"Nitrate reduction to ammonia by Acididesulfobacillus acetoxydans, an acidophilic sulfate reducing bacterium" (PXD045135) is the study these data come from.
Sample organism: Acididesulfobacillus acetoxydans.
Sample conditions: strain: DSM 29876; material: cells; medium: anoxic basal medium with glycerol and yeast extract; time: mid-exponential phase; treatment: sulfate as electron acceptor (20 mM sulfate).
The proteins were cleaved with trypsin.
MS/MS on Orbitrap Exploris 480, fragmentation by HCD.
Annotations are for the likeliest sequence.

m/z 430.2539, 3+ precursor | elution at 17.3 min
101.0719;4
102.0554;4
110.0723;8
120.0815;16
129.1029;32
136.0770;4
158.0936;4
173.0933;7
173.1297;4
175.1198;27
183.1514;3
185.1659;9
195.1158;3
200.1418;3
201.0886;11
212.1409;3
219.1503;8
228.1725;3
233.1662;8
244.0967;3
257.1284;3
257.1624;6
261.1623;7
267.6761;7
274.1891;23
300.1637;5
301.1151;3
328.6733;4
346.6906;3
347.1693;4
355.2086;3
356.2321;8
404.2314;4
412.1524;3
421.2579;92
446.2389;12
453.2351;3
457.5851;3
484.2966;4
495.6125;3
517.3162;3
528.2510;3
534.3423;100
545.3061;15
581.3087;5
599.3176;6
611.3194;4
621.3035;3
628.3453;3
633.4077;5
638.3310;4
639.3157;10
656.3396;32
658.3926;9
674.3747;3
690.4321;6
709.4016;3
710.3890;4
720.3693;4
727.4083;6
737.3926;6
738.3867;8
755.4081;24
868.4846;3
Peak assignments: [(101.0719, "Imm-Q"), (120.0815, "Imm-F"), (158.0936, "y1-NH3"), (175.1198, "y1"), (228.1725, "b2"), (233.1662, "IF-CO internal"), (257.1624, "y2-NH3"), (261.1623, "IF internal"), (267.6761, "y4++"), (274.1891, "y2"), (300.1637, "b5++"), (301.1151, "QDG internal"), (328.6733, "b6++"), (356.2321, "b3"), (404.2314, "y3-NH3"), (421.2579, "y3"), (517.3162, "y4-NH3"), (534.3423, "y4"), (581.3087, "b5-H2O"), (599.3176, "b5"), (628.3453, "a6"), (633.4077, "y5"), (638.3310, "b6-H2O"), (639.3157, "b6-NH3"), (656.3396, "b6"), (690.4321, "y6"), (727.4083, "a7"), (737.3926, "b7-H2O"), (738.3867, "b7-NH3"), (755.4081, "b7"), (868.4846, "b8")]
Top hit: KVQQDGVIFVR
Match probability: 0.99
Modifications: none
Formula: C58H97N17O16
Error: +7.7 ppm
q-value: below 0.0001
Source protein: CoB--CoM heterodisulfide reductase 1 iron-sulfur subunit A (DEACI_0457, A0A8S0W1S7)
Taxon: Acididesulfobacillus acetoxydans
Residues the ladder does not order: K1-V2, Q4-D5